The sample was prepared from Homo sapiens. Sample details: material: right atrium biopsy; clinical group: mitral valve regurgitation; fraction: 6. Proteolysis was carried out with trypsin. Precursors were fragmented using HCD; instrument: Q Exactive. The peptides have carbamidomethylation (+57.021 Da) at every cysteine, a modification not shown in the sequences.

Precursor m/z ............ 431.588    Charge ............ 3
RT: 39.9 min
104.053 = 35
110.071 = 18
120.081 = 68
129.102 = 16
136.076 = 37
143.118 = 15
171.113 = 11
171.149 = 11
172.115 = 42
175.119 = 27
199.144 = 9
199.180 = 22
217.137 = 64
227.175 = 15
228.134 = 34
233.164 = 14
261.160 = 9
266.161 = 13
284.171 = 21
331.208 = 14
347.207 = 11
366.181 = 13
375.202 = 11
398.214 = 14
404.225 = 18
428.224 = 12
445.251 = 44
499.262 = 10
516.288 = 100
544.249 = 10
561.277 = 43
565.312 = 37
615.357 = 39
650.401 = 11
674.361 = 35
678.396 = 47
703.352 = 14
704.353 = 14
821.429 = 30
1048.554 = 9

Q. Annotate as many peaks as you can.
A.
* 175.119 = y1 +R
* 331.208 = y3 +GV
* 445.251 = y4 +N
* 516.288 = y5 +A
* 615.357 = y6 +V
* 347.207 = b3 +KAF
* 565.312 = b5 +FA
* 678.396 = b6 +L
* 428.224 = y4-17
* 499.262 = y5-17
* 650.401 = a6
* 143.118 = VA-28 internal
* 171.113 = VA internal
* 366.181 = AFF internal
* 120.081 = immonium F

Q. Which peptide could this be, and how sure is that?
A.
- KAFFALVANGVR (confidence 99%)
Likely also present: MIGGLFIYNHK (3+), giving y2 284.171, y3 398.214, y4 561.277, y5 674.361, y6 821.429, y9 1048.554